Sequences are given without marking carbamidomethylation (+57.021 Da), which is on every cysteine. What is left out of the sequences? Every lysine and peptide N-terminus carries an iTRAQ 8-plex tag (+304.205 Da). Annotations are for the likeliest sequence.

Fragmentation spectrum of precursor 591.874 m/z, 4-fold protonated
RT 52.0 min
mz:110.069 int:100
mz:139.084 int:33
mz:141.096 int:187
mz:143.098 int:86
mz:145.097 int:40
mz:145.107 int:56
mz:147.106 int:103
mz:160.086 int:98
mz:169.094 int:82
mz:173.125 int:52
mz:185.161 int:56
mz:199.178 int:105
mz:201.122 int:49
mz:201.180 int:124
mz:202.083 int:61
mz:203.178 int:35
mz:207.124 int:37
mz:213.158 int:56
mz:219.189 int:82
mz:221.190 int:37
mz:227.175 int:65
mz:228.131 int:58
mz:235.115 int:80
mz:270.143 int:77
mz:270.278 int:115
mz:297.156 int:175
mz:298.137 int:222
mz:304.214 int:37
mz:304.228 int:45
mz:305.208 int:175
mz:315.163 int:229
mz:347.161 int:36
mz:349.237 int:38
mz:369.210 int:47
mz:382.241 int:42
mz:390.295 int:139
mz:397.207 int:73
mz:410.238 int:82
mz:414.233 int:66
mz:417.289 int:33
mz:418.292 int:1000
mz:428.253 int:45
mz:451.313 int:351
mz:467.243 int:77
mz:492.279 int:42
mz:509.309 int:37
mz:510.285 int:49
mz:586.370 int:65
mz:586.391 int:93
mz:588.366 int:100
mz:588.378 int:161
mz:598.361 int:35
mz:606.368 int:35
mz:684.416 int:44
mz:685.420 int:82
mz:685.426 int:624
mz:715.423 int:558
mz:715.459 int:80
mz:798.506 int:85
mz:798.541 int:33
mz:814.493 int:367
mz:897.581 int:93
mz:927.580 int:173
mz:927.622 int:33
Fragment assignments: 451.313 [y1] | 588.378 [y2] | 685.426 [y3] | 798.506 [y4] | 897.581 [y5] | 606.368 [y8(2+)] | 418.292 [b1] | 586.391 [b3] | 715.423 [b4] | 814.493 [b5] | 927.580 [b6] | 390.295 [a1] | 169.094 [int PA] | 199.178 [int LI-CO] | 201.122 [int SI] | 202.083 [int NS] | 207.124 [int PH-CO] | 213.158 [int VL] | 227.175 [int LI] | 228.131 [int LN] | 235.115 [int PH] | 297.156 [int LNS-H2O] | 298.137 [int PAE] | 315.163 [int LNS] | 397.207 [int PAEV] | 414.233 [int NSIV] | 510.285 [int PAEVL] | 110.069 [immonium H] | 305.208 [intact tag]
Candidate peptides:
1. IPAEVLILNSIVLPHK (almost certain)
Modifications: only the fixed ones; Chemical formula: C97[13C]14H190N26[15N]2O27; Calculated monoisotopic mass: 2363.4766 Da; Share of listed intensity explained: 71%; Backbone bonds with an ion: 11 of 15; Taxon: Mus musculus; Measured neutral mass: 2363.467 Da

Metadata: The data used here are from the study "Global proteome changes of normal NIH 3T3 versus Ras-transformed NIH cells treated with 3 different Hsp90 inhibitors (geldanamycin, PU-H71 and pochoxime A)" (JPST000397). The specimen is from Mus musculus. Sample conditions: material: cultured fibroblast cells; time: 24 h treatment; medium: DMEM with 10% fetal bovine serum; mixed in run: normal NIH-3T3 and Ras-transformed NIH-3T3 cells treated with vehicle (DMSO), geldanamycin, PU-H71 or pochoxime A. The proteins underwent trypsin digestion. The peptides were measured on TripleTOF 5600.